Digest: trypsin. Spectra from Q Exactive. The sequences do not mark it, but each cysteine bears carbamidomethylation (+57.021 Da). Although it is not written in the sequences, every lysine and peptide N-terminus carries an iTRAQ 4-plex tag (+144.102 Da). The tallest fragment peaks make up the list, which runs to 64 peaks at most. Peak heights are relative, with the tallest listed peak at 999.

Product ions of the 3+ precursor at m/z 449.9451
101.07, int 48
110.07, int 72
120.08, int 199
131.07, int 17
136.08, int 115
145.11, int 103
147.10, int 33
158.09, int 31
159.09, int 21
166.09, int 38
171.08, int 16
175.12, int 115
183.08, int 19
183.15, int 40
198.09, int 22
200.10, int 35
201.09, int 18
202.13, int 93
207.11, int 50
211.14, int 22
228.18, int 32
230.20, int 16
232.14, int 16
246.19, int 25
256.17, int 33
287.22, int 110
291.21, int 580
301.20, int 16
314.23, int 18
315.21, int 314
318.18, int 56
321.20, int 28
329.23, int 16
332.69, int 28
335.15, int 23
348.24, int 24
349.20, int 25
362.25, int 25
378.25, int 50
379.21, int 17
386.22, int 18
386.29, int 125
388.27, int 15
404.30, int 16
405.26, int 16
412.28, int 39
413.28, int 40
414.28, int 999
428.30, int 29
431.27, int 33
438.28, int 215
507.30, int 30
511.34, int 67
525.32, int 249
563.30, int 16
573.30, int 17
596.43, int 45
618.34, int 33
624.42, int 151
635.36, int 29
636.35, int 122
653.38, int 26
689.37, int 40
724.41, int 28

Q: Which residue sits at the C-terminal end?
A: Lysine, i.e. K.

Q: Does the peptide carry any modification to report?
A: None to report.

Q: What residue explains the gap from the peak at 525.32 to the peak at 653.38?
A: Peak-to-peak difference 128.06; matches glutamine (Q), residue mass 128.06.

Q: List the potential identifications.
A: GIVPLAQSFK
Chance of being right: 99%
Also possible: -

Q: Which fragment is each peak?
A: 101.07 = imm. Q, 120.08 = imm. F, 145.11 = tag ion, 183.15 = internal-PL-CO, 200.10 = internal-AQ, 202.13 = b1+, 211.14 = internal-PL, 287.22 = a2+, 291.21 = y1+, 315.21 = b2+, 318.18 = y4-H2O++, 386.29 = a3+, 414.28 = b3+, 438.28 = y2+, 507.30 = y3-H2O+, 511.34 = b4+, 525.32 = y3+, 596.43 = a5+, 624.42 = b5+, 635.36 = y4-H2O+, 636.35 = y4-NH3+, 653.38 = y4+, 724.41 = y5+